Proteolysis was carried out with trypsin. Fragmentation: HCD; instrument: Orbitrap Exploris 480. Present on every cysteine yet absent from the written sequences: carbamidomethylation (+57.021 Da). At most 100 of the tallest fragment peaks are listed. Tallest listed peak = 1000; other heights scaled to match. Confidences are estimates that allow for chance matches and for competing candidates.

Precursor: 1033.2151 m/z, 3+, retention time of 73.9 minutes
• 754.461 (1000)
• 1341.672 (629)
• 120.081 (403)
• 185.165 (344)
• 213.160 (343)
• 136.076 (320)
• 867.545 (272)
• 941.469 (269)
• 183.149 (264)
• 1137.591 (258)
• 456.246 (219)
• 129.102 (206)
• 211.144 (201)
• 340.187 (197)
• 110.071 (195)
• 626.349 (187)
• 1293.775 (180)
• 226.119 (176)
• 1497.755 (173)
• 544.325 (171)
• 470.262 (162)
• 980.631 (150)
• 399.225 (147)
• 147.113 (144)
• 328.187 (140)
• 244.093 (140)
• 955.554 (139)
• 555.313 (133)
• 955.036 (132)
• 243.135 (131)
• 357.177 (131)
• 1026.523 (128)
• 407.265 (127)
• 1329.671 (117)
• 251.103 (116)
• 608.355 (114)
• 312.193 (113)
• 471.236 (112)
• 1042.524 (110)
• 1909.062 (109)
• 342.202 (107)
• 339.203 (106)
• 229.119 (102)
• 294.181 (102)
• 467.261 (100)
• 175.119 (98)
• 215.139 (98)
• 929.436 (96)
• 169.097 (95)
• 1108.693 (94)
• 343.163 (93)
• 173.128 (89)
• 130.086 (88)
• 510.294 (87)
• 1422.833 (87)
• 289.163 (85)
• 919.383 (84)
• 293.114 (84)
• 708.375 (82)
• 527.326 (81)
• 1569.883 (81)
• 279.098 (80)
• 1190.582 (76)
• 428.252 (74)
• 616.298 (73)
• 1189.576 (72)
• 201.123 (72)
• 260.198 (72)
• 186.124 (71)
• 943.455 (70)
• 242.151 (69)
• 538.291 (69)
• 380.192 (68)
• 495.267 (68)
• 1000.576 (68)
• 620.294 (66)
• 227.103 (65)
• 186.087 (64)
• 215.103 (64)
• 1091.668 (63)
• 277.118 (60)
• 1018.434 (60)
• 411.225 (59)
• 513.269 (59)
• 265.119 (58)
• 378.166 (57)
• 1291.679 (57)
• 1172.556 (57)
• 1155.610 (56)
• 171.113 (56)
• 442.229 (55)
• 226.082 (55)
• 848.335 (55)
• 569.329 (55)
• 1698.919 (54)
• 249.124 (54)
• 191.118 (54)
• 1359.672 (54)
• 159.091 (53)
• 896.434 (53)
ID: VLENVGM[Oxidation]TSIEPIEFEGQQIIPLHFLK - 99%
Chemical formula: C142H225N33O42S
Monoisotopic mass: 3096.6206 Da
Bond coverage: 16 of 26
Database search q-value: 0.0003
Observed mass: 3096.623 Da
Labelled peaks:
ion	m/z
y1	147.113
y2	260.198
y3	407.265
y4	544.325
y6	754.461
y7	867.545
y8	980.631
y9	1108.693
y11	1293.775
y13	1569.883
y14	1698.919
y16	1909.062
y16++	955.036
b2	213.160
b3	342.202
b4	456.246
b5	555.313
b11	1189.576
y1-H2O	129.102
y1-NH3	130.086
y9-NH3	1091.668
b5-NH3	538.291
b9-H2O	929.436
b10-H2O	1042.524
b11-NH3	1172.556
a2	185.165
a4	428.252
internal IEP	340.187
internal ENV	343.163
internal LEN	357.177
internal PLHFL	608.355
internal PIEFE	616.298
imm. H	110.071
imm. F	120.081
b11 13C	1190.582